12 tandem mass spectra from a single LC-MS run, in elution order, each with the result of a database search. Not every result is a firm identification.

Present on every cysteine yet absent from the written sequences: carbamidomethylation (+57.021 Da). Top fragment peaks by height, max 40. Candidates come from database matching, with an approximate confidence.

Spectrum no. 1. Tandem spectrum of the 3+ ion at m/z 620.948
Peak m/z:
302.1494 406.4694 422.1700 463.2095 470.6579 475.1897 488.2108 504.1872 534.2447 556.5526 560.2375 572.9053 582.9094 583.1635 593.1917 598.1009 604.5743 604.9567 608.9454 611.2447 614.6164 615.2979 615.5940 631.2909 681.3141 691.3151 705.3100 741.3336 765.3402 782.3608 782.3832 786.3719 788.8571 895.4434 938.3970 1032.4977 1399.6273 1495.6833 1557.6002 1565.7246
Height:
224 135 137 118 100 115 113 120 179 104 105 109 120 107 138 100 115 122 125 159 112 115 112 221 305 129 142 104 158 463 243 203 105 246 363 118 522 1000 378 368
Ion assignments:
302.15 → b(3)-CH4SO
534.24 → y(4)
631.29 → y(10)²⁺
681.31 → y(5)
765.34 → y(6)-NH3
782.36 → y(6)
895.44 → y(7)
1032.50 → y(8)
1495.68 → y(12)
Sequences that fit:
1. M(+15.99)FAPHNDHITFACQR, probability 0.99
Molecular formula: C80H117N25O23S2; Monoisotopic mass: 1859.8196 Da; Order not fixed by the main ion series: M1-A3, P4-H5, N6-D7, A12-R15

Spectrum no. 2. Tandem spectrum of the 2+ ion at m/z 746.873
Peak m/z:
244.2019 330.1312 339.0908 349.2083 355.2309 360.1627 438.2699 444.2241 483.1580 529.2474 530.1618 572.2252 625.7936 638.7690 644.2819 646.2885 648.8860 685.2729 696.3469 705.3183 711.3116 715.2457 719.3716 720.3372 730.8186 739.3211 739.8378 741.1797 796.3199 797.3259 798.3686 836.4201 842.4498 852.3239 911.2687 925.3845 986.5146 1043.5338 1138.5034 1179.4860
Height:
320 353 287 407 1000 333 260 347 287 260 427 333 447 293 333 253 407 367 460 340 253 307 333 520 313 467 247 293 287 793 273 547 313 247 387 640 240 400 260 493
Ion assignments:
355.23 → b(3)
438.27 → b(4)-H2O
796.32 → y(7)
986.51 → b(9)
1138.50 → y(10)
Sequences that fit:
1. LLQTLQDSSNMSR, probability 0.30
2. other, probability 0.70

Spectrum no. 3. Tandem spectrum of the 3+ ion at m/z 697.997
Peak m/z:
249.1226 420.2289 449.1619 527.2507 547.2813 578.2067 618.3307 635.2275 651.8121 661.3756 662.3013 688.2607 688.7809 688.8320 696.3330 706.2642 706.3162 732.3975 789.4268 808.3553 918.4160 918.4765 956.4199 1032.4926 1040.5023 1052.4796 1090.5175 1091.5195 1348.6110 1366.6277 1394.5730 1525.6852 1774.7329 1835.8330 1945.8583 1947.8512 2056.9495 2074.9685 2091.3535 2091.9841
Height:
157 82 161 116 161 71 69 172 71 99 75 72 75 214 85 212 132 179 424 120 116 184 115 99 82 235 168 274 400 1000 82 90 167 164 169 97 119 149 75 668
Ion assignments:
547.28 → y(5)
696.33 → b(5)
808.36 → y(7)
918.42 → y(15)²⁺
1040.50 → b(8)
1052.48 → y(9)
1525.69 → y(13)
1835.83 → y(15)
1945.86 → y(16)-H2O
2091.98 → parent
Sequences that fit:
1. KQFYEESKPFTCLDGSR, probability 0.90
Molecular formula: C92H138N24O30S; Monoisotopic mass: 2090.9731 Da; Order not fixed by the main ion series: K1-Q2, F3-Y4, E6-K8, P9-F10, T11-C12, L13-R17

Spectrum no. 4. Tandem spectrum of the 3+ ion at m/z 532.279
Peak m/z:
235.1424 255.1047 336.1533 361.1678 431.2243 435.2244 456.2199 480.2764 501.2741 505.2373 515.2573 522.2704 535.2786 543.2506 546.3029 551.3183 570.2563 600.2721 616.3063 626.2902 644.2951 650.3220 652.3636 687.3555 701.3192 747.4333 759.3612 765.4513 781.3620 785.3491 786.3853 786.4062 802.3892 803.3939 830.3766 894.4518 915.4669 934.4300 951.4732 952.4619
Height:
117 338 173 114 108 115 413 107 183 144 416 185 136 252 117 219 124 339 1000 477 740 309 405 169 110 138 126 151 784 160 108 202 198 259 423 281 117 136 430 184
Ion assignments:
255.10 → b(2)-NH3
336.15 → TAY internal
435.22 → TAYV internal
456.22 → b(4)
480.28 → y(4)
515.26 → a(5)
543.25 → b(5)
551.32 → y(5)
616.31 → a(6)
626.29 → b(6)-H2O
644.30 → b(6)
652.36 → y(6)
747.43 → y(7)-H2O
765.45 → y(7)
830.38 → b(7)
Sequences that fit:
1. DRPSSTWLTAYVAK, probability 0.99
Molecular formula: C72H111N19O22; Monoisotopic mass: 1593.8151 Da; Order not fixed by the main ion series: D1-S4, Y11-K14

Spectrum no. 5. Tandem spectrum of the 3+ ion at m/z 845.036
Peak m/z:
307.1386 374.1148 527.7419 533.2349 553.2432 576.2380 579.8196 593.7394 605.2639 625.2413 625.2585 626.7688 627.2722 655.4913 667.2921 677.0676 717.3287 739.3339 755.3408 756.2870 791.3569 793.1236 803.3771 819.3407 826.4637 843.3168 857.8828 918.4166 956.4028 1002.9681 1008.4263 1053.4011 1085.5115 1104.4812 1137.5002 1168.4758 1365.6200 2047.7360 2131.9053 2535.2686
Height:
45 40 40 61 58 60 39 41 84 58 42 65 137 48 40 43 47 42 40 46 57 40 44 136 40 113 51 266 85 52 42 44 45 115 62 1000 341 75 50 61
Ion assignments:
576.24 → y(10)-NH3²⁺
625.24 → y(5)
626.77 → b(11)²⁺
755.34 → b(7)-CH4SO
756.29 → y(6)
819.34 → b(7)
843.32 → y(7)
857.88 → y(15)²⁺
918.42 → b(8)
956.40 → y(8)
1053.40 → y(9)-H2O
1104.48 → y(10)-CH4SO
1168.48 → y(10)
1365.62 → b(12)
Sequences that fit:
1. M(+15.99)HSINGYVYGNLPDLSMCM(+15.99)GNK, probability 0.85
2. other, probability 0.15
Molecular formula: C106H165N29O35S4; Monoisotopic mass: 2532.0906 Da; Order not fixed by the main ion series: M1-Y7, Y9-N11, P13-D14, C18-K22

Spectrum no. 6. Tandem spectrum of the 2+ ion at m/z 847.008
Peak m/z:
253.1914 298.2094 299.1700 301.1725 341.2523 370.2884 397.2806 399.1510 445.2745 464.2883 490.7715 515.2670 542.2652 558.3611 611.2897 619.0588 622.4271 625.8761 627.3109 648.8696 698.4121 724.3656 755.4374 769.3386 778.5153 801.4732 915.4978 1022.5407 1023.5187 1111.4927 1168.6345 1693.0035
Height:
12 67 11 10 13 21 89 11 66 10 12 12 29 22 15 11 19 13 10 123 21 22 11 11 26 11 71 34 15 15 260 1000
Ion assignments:
298.21 → b(3)
299.17 → ALN internal
341.25 → IVK internal
397.28 → b(4)
445.27 → y(4)
542.27 → PMEIA internal
558.36 → y(5)
622.43 → b(6)
648.87 → y(12)²⁺
698.41 → y(13)²⁺
778.52 → b(8)
915.50 → y(8)
1168.63 → y(11)
1693.00 → parent
Sequences that fit:
1. IAIVKPGVPMEIALNK, probability 0.90
Molecular formula: C78H137N19O20S; Monoisotopic mass: 1692.0008 Da; Order not fixed by the main ion series: I1-I3, G7-V8, P9-E11, A13-K16

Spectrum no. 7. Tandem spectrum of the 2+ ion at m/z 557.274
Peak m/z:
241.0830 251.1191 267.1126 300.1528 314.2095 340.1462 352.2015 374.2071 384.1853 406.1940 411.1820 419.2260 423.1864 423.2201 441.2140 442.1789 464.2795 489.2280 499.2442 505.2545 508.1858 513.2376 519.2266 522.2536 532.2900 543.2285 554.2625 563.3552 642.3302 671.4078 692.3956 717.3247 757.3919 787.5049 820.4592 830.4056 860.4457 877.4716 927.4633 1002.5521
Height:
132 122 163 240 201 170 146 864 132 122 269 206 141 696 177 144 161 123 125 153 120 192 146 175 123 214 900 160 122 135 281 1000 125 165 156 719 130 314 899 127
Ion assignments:
374.21 → PIY internal
406.19 → y(3)-NH3
423.22 → y(3)
442.18 → YMF internal
554.26 → y(4)
717.32 → y(5)
830.41 → y(6)
927.46 → y(7)
Sequences that fit:
1. WPIYMFEK, probability 0.95
Molecular formula: C56H76N10O12S; Monoisotopic mass: 1112.5365 Da; Order not fixed by the main ion series: F6-K8

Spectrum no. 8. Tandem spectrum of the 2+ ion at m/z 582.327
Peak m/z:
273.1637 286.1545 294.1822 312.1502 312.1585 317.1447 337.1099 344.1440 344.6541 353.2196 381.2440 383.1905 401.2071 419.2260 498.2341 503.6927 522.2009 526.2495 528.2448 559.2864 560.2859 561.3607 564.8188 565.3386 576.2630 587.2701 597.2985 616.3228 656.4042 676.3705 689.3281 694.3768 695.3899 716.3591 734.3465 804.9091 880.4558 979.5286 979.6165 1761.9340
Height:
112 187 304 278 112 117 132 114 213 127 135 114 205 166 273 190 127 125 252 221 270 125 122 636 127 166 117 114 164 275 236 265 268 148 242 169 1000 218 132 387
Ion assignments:
294.18 → y(2)
401.21 → ESLA internal
565.34 → y(5)
676.37 → y(6)-H2O
694.38 → y(6)
880.46 → y(7)
979.53 → y(8)
Sequences that fit:
1. ALVWESLAFK, probability 0.95
Molecular formula: C57H86N12O14; Monoisotopic mass: 1162.6386 Da; Order not fixed by the main ion series: A1-L2, S6-A8, F9-K10

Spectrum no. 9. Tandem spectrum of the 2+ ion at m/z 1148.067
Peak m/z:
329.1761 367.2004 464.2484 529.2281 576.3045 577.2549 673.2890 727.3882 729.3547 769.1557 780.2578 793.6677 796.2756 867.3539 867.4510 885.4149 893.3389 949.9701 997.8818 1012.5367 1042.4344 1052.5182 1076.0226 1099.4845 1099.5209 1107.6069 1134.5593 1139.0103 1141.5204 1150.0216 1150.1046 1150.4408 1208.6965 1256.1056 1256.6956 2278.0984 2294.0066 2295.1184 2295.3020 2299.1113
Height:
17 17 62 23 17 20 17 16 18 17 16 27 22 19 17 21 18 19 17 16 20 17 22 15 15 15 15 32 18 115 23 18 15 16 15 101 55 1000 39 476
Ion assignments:
367.20 → y(3)
464.25 → y(4)
729.35 → b(6)
1012.54 → b(9)
Sequences that fit:
1. WVDTQVVLAM(+15.99)PYDTPVPGYK, probability 0.60
2. other, probability 0.40

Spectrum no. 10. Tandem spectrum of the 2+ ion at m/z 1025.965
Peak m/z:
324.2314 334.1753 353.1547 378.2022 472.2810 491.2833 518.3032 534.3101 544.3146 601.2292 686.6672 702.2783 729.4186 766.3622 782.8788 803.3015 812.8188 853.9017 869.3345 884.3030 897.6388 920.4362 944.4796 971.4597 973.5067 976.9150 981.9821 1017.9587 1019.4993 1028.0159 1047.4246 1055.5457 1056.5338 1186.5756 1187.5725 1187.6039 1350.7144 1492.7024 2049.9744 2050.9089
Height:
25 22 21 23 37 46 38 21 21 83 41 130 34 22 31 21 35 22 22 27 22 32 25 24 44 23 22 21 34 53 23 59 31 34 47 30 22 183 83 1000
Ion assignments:
472.28 → y(4)
601.23 → b(5)
702.28 → b(6)
729.42 → y(7)
853.90 → y(14)-NH3²⁺
1055.55 → y(9)
1186.58 → y(10)
1187.57 → y(10)+i
2050.91 → parent
Sequences that fit:
1. DPDCITYMYYSAVDPIK, probability 0.90
Molecular formula: C92H135N19O30S2; Monoisotopic mass: 2049.9064 Da; Order not fixed by the main ion series: D1-I5, S11-V13, D14-K17

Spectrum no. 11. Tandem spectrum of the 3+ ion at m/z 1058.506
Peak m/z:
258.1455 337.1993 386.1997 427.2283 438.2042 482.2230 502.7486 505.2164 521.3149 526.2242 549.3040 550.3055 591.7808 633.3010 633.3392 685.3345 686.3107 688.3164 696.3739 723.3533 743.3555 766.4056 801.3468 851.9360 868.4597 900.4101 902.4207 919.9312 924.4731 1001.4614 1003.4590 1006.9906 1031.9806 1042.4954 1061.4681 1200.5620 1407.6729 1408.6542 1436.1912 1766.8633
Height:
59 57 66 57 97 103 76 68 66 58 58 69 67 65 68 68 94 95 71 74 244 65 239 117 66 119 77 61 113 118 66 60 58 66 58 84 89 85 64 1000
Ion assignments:
258.15 → a(3)
482.22 → y(4)
591.78 → y(11)-H2O²⁺
686.31 → y(6)
743.36 → y(14)²⁺
801.35 → y(7)
900.41 → y(8)
1001.46 → y(9)
1200.56 → y(11)
1407.67 → b(13)
1436.19 → y(27)-NH3²⁺
1766.86 → y(17)
Sequences that fit:
1. EGVAFQNFNLEGTPPSVSVQATVDGFM(+15.99)STK, probability 0.90
Molecular formula: C139H213N35O48S; Monoisotopic mass: 3172.5023 Da; Order not fixed by the main ion series: E1-T13, P14-S16, V17-V19, Q20-A21, G25-F26, M27-K30

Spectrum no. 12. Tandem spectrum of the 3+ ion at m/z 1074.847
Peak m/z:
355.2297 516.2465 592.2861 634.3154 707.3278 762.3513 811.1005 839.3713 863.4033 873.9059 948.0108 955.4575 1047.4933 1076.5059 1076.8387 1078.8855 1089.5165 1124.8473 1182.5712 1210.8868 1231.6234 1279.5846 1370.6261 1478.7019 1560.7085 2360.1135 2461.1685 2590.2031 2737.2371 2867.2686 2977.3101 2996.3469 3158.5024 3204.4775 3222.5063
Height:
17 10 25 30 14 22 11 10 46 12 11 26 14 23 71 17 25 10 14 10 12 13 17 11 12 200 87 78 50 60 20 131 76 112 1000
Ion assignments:
355.23 → b(3)
516.25 → PSPFS internal
592.29 → y(9)²⁺
762.35 → b(6)
863.40 → b(7)
955.46 → y(7)
1047.49 → b(9)
2360.11 → y(20)
2461.17 → y(21)
2590.20 → y(22)
2737.24 → y(23)
2996.35 → y(25)
3222.51 → parent
Sequences that fit:
1. LLQMM(+15.99)ETPSPFSVSVFNDEVYWSDTKR, probability 0.60
2. LLQM(+15.99)METPSPFSVSVFNDEVYWSDTKR, probability 0.25

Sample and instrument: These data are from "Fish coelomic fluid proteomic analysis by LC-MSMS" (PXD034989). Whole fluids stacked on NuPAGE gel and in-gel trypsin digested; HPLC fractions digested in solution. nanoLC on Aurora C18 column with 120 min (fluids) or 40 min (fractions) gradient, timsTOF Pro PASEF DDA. For digestion, trypsin was used. MS instrument: timsTOF Pro.